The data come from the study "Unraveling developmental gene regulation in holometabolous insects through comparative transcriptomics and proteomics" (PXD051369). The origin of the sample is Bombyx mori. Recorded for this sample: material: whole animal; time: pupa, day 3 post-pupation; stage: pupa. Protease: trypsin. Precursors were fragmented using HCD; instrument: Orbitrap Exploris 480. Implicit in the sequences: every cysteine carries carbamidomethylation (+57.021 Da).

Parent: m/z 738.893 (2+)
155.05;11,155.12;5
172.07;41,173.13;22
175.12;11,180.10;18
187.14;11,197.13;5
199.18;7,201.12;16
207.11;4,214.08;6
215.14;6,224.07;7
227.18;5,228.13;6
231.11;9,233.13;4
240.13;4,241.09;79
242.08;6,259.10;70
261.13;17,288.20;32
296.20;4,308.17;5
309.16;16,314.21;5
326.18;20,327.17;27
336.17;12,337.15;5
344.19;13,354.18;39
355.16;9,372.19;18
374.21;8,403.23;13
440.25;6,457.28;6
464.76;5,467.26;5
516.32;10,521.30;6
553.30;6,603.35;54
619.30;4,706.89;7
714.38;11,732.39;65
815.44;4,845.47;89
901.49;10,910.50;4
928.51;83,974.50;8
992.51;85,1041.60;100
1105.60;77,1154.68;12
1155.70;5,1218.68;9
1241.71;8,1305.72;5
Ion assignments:
| m/z | ion |
|---|---|
| 288.20 | y2 +RL |
| 403.23 | y3 +D |
| 516.32 | y4 +L |
| 603.35 | y5 +S |
| 732.39 | y6 +E |
| 845.47 | y7 +L |
| 992.51 | y8 +M[Oxidation] |
| 1105.60 | y9 +I |
| 553.30 | y9++ |
| 1218.68 | y10 +I |
| 1305.72 | y11 +S |
| 172.07 | b2 +GN |
| 259.10 | b3 +S |
| 372.19 | b4 +I |
| 714.38 | y6-H2O |
| 928.51 | y8-CH4SO |
| 974.50 | y8-H2O |
| 1041.60 | y9-CH4SO |
| 521.30 | y9-CH4SO++ |
| 1154.68 | y10-CH4SO |
| 1241.71 | y11-CH4SO |
| 155.05 | b2-NH3 |
| 241.09 | b3-H2O |
| 242.08 | b3-NH3 |
| 354.18 | b4-H2O |
| 355.16 | b4-NH3 |
| 467.26 | b5-H2O |
| 231.11 | a3 |
| 344.19 | a4 |
| 706.89 | p-CH4SO++ |
| 173.13 | internal SI-CO |
| 199.18 | internal II-CO |
| 201.12 | internal SI |
| 227.18 | internal II |
| 233.13 | internal IM[Oxidation]-CO |
| 261.13 | internal IM[Oxidation] |
| 296.20 | internal SII-H2O |
| 314.21 | internal SII |
| 374.21 | internal IIM[Oxidation] |
Peptide candidates: {"GNSIIM[Oxidation]LESLDRL": "99%"}
Formula: C62H109N17O22S | Monoisotopic mass: 1475.7654 Da | Share of listed intensity explained: 83% | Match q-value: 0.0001 | Precursor neutral mass: 1475.771 Da | Order taken from the database: G1-N2, R12-L13